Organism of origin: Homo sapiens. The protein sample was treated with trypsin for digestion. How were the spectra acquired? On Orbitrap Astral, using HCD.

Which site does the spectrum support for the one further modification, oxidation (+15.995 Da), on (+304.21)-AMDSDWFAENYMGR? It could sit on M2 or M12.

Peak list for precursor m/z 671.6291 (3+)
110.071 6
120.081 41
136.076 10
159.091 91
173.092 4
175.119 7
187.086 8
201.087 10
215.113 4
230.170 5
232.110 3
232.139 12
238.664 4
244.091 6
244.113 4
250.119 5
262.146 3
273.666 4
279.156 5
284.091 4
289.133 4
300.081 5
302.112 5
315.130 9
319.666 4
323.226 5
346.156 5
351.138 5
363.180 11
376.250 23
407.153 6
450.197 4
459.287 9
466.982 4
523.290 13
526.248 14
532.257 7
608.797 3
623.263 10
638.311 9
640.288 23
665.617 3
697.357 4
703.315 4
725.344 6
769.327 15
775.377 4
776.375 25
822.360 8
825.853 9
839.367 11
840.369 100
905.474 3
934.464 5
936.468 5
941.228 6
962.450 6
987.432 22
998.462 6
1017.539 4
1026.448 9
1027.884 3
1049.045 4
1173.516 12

M2 carries the modification: (+304.21)-AM(+15.99)DSDWFAENYMGR. M2 fits y5+ at 640.288, b5+ at 840.369 and y8+ at 987.432; the alternative, M12, fails to.

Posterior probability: 99%
Explained peaks:
- 120.081: imm F
- 136.076: imm Y
- 159.091: imm W
- 173.092: int(AE-CO)
- 175.119: y1+
- 201.087: int(AE)
- 215.113: y2-NH3+
- 232.139: y2+
- 244.091: int(EN)
- 302.112: int(DW)
- 315.130: int(AEN)
- 346.156: y3-NH3+
- 363.180: y3+
- 376.250: b1+
- 407.153: int(ENY)
- 459.287: b2-CH4SO+
- 523.290: b2+
- 526.248: y4+
- 623.263: y5-NH3+
- 638.311: b3+
- 640.288: y5+
- 725.344: b4+
- 769.327: y6+
- 776.375: b5-CH4SO+
- 822.360: b5-H2O+
- 840.369: b5+
- 962.450: b6-CH4SO+
- 987.432: y8+
- 1026.448: b6+
- 1173.516: b7+